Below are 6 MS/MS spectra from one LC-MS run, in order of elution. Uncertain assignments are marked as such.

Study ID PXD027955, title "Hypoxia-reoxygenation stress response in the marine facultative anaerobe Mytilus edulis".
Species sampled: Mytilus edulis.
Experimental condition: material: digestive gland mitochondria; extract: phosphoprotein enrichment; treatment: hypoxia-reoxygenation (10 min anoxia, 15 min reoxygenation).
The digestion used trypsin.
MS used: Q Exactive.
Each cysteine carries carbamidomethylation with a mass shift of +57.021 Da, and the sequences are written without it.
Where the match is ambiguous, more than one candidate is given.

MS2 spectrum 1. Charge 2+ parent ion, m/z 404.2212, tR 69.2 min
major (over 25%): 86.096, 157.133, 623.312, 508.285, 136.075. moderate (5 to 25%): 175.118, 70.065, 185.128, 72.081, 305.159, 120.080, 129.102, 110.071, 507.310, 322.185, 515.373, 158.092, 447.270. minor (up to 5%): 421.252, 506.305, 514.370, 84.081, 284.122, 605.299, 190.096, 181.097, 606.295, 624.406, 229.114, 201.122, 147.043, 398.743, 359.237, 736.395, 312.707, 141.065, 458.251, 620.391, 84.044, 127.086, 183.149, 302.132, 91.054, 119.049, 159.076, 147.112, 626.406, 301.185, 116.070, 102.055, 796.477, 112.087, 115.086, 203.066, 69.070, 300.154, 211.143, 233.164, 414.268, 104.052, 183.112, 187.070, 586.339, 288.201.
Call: ALDYLGR
Assignment confidence: very low
Measured neutral mass: 806.428 Da
Peak identities: y1 at 175.12, y4 at 508.29, y5 at 623.31, y6 at 736.40, b2 at 185.13, b3 at 300.15, y1-NH3 at 158.09, y5-H2O at 605.30, a2 at 157.13, imm(L/I) at 86.10, imm(R-NH3) at 112.09, imm(Y) at 136.08

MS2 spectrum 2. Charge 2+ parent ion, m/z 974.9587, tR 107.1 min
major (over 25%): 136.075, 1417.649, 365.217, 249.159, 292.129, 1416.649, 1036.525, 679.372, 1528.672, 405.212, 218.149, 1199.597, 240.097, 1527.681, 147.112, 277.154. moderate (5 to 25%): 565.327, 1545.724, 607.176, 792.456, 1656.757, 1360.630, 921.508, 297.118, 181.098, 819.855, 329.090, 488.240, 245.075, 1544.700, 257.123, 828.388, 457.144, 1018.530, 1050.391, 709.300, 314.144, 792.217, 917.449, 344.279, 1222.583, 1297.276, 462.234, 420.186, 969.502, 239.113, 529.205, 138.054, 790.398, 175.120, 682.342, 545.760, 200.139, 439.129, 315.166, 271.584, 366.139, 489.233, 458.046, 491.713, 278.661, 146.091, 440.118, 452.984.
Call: no confident match
Measured neutral mass: 1947.903 Da

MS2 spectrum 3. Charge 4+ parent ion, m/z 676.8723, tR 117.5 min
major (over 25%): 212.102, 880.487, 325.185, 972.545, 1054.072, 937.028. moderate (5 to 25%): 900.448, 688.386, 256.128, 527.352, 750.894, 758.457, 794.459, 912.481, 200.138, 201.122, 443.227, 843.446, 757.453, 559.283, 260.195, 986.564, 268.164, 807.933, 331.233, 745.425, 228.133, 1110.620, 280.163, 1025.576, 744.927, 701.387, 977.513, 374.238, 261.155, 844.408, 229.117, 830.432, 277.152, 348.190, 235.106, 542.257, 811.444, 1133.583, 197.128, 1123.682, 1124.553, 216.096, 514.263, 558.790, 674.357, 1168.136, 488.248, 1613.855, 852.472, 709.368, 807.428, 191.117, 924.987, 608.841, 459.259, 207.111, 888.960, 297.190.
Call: SSVPNIYAIGDVLHDRPELTPVAIK
Assignment confidence: very high
Bonds covered: 12 of 24
Measured neutral mass: 2703.460 Da
Residues whose order the peaks leave open: S1-N5, G10-D11, H14-D15, R16-T20, P21-V22, I24-K25
Peak identities: y2 at 260.20, y3 at 331.23, y5 at 527.35, y10 at 1123.68, y12(2+) at 688.39, y12(3+) at 459.26, y13(2+) at 744.93, y14(2+) at 794.46, y16(2+) at 880.49, y17(2+) at 937.03, y18(2+) at 972.55, y19(2+) at 1054.07, y20(2+) at 1110.62, b3-H2O at 256.13, internal PVA at 268.16, internal PNI at 325.19, internal IYA at 348.19, internal PNIY at 488.25, internal PNIYA at 559.28, y13(2+) iso1 at 745.43

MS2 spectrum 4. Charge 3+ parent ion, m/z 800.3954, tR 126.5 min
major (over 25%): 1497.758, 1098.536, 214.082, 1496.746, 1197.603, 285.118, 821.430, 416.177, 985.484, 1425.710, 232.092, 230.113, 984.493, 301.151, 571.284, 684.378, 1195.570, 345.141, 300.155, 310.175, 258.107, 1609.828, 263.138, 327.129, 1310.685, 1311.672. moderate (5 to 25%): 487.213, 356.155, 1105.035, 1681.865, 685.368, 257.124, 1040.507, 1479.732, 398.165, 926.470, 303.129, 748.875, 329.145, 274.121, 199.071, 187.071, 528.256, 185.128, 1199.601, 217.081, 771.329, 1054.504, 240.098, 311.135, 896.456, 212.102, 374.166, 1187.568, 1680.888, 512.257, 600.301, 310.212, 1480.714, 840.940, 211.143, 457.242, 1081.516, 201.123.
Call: SGSAADTQAIADIVNYHLNFYK picked at isotope +1
Assignment confidence: high
Bonds covered: 16 of 21
Measured neutral mass: 2398.164 Da (M+1 peak)
Residues whose order the peaks leave open: S1-S3, D6-Q8, Y21-K22
Peak identities: y2 at 310.18, y3 at 457.24, y4 at 571.28, y5 at 684.38, y6 at 821.43, y7 at 984.49, y8 at 1098.54, y9 at 1197.60, y10 at 1310.69, y11 at 1425.71, y12 at 1496.75, y12(2+) at 748.88, y13 at 1609.83, y14 at 1680.89, y14(2+) at 840.94, b3 at 232.09, b4 at 303.13, b5 at 374.17, y8-NH3 at 1081.52, y12-NH3 at 1479.73, y15-NH3(2+) at 896.46, b3-H2O at 214.08, b4-H2O at 285.12, b5-H2O at 356.16, b9-H2O at 771.33, internal AI at 185.13, internal AD at 187.07, internal DT-H2O at 199.07, internal TQ-H2O at 212.10, internal DT at 217.08, internal TQ at 230.11, internal AAD at 258.11, internal IAD at 300.16, internal TQA at 301.15, internal DTQ-H2O at 327.13, internal DTQ at 345.14, internal ADTQ at 416.18, internal HLNF at 512.26, internal NYHL at 528.26, y12 iso1 at 1497.76

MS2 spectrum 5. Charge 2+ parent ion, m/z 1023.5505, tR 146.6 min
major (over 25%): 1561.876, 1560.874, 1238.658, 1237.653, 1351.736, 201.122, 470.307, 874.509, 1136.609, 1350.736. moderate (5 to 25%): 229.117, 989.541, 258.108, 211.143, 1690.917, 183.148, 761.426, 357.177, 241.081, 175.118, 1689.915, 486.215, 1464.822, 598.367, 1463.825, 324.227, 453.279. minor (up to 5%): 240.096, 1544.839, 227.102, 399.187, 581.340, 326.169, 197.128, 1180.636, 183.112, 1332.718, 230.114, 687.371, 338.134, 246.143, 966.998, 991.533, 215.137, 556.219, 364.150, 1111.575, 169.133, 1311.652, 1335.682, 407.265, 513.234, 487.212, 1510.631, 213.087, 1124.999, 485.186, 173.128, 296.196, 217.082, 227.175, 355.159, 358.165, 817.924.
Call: DLQEPILTFDLYQPVVR
Assignment confidence: very high
Bonds covered: 13 of 16
Measured neutral mass: 2045.086 Da
Residues whose order the peaks leave open: D1-L2, P14-V16
Peak identities: y1 at 175.12, y4 at 470.31, y5 at 598.37, y6 at 761.43, y7 at 874.51, y8 at 989.54, y9 at 1136.61, y10 at 1237.65, y11 at 1350.74, y12 at 1463.83, y13 at 1560.87, y14 at 1689.92, b2 at 229.12, b3 at 357.18, b4 at 486.22, y4-NH3 at 453.28, y5-NH3 at 581.34, y11-H2O at 1332.72, a2 at 201.12, internal PV-CO at 169.13, internal PI-CO at 183.15, internal PV at 197.13, internal PI at 211.14, internal LT at 215.14, internal EP at 227.10, internal IL at 227.18, internal QE-CO at 230.11, internal QE-H2O at 240.10, internal QE at 258.11, internal PVV at 296.20, internal PIL at 324.23, internal QEP at 355.16, internal TFD at 364.15, internal PILTFD at 687.37, y10 iso1 at 1238.66, y11 iso1 at 1351.74, y12 iso1 at 1464.82, y13 iso1 at 1561.88, y14 iso1 at 1690.92

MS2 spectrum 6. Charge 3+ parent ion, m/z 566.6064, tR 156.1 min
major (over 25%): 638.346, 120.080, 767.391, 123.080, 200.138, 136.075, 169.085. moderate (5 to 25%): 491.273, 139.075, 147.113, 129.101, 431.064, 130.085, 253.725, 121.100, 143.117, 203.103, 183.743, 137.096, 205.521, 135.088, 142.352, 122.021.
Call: none found
Measured neutral mass: 1696.797 Da